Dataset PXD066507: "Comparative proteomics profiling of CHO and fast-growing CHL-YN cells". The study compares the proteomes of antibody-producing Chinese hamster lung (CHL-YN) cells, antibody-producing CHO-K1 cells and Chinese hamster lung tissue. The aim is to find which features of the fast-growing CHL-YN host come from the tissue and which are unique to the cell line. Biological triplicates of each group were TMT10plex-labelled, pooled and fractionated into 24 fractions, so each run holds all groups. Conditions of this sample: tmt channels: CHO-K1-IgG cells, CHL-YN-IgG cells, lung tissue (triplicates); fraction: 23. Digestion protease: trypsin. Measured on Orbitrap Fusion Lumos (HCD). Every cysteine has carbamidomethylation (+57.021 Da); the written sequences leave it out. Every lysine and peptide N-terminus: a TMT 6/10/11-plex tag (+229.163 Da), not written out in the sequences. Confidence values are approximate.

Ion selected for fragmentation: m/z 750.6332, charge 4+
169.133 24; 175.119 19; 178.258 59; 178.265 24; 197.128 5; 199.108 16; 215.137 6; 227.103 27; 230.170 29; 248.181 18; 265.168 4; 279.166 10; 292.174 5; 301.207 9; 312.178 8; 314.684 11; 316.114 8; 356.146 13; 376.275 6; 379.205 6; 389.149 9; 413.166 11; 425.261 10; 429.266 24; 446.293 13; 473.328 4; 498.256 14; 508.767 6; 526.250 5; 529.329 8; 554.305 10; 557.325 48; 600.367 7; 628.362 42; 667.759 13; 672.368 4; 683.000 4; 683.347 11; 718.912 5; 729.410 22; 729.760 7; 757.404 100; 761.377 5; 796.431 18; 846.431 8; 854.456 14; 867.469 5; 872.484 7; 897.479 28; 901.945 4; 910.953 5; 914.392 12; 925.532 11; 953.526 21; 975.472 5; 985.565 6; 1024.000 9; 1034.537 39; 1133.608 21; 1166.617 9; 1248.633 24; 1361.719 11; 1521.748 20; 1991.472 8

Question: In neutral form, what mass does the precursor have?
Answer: 2998.504 Da, found by subtracting 1.00728 from the m/z and multiplying the difference by 4.

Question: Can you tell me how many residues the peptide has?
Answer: Its length is 24 residues.

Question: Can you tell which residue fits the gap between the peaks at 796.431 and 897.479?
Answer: gap=101.048; residue=threonine (T); residue mass=101.048

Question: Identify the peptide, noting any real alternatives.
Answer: AQQAEPVPEEGLCLDVHTLEELHR (high, 99%)

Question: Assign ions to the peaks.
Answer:
mz,ion
175.119,y1 +R
312.178,y2 +H
425.261,y3 +L
554.305,y4 +E
683.347,y5 +E
796.431,y6 +L
897.479,y7 +T
1034.537,y8 +H
1133.608,y9 +V
1248.633,y10 +D
1361.719,y11 +L
1521.748,y12 +C
761.377,y12^2
846.431,y14^2 +GL
910.953,y15^2 +E
975.472,y16^2 +E
1024.000,y17^2 +P
683.000,y17^3
301.207,b1 +A
429.266,b2 +Q
557.325,b3 +Q
628.362,b4 +A
757.404,b5 +E
854.456,b6 +P
953.526,b7 +V
508.767,y8-H2O^2
901.945,y15-H2O^2
529.329,a3
600.367,a4
729.410,a5
925.532,a7
169.133,int PV-CO
197.128,int PV
199.108,int EP-CO
215.137,int TL
227.103,int EP
316.114,int EEG
356.146,int PEE
389.149,int CLD
413.166,int PEEG
526.250,int PEEGL
230.170,cleaved tag